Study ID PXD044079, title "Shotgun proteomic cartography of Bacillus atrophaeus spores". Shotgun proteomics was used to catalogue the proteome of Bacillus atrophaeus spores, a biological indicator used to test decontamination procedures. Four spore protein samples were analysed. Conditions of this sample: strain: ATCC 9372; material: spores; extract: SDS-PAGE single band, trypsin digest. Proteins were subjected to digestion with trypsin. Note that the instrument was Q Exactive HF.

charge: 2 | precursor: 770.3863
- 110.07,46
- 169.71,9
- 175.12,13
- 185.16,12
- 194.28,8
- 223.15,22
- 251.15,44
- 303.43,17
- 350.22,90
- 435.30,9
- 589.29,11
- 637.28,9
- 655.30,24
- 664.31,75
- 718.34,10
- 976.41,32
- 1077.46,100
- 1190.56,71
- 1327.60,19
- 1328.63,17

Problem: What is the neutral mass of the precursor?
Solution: Computed: 1538.758 Da. Method: (m/z − 1.00728) × 2.

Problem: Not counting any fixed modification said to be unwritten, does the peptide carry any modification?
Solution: No, there is none to report.

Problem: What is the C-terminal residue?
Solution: R, that is, arginine.

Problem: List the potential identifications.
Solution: VIHLTEEEEEGVR [secure]

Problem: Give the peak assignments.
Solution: 1077.46: y9; 350.22: b3; 664.31: y11(2+); 1190.56: y10; 110.07: Imm-H; 251.15: int IH; 976.41: y8; 655.30: y11-18(2+); 223.15: int IH-28; 1327.60: y11; 175.12: y1; 185.16: a2; 589.29: y5; 718.34: y6

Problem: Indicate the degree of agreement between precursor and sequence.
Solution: Error +0.3 ppm vs. calculated m/z 770.3861.